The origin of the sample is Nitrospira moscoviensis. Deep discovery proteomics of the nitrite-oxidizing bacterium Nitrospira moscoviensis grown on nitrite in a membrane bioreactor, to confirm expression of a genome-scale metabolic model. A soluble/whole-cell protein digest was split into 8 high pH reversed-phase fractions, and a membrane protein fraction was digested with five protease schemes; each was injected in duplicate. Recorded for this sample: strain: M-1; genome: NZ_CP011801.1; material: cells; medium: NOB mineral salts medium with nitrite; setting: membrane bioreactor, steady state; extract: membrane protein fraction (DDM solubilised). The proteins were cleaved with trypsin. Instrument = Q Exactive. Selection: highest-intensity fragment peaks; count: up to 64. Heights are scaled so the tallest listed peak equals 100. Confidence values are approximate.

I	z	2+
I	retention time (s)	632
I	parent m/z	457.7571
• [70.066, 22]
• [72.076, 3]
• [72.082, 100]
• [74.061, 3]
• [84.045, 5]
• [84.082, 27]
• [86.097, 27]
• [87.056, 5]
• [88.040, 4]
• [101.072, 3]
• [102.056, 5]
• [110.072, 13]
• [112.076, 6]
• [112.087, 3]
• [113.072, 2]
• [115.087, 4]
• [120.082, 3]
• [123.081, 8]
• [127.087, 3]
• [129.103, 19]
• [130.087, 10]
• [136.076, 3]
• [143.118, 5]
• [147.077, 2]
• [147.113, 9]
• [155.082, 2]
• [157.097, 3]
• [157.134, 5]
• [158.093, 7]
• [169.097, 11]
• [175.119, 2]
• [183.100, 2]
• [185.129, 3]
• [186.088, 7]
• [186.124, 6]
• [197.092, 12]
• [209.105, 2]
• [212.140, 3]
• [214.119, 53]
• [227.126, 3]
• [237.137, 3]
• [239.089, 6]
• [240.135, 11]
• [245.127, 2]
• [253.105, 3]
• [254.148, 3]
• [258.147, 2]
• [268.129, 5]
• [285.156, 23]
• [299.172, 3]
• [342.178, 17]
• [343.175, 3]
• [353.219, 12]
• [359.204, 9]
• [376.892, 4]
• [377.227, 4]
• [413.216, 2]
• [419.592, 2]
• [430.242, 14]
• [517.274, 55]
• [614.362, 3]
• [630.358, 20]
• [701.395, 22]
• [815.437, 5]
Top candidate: VNALSAPRS
Assignment confidence: 99%
Modifications: none; Theoretical neutral mass: 913.4981 Da; Mass error: +1.7 ppm; Bonds covered: 6 of 8; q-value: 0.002; From protein: Small ribosomal subunit protein bS20 (rpsT, A0A0K2GK23); Taxon: Nitrospira moscoviensis; Cleavage: one end was not made by the enzyme; Order not shown by the fragments: P7-S9
Matched peaks:
| m/z | ion |
|---|---|
| 70.066 | imm. P |
| 72.082 | imm. V |
| 86.097 | imm. L/I |
| 87.056 | imm. N |
| 88.040 | y1-H2O |
| 112.087 | imm. R-NH3 |
| 157.134 | internal AL-CO |
| 158.093 | internal NA-CO |
| 169.097 | internal AP |
| 185.129 | internal AL |
| 186.088 | internal NA |
| 186.124 | a2 |
| 197.092 | b2-NH3 |
| 214.119 | b2 |
| 245.127 | y2-NH3 |
| 268.129 | b3-NH3 |
| 285.156 | b3 |
| 299.172 | internal NAL |
| 342.178 | y3-NH3 |
| 359.204 | y3 |
| 413.216 | y4-NH3 |
| 430.242 | y4 |
| 517.274 | y5 |
| 630.358 | y6 |
| 701.395 | y7 |
| 815.437 | y8 |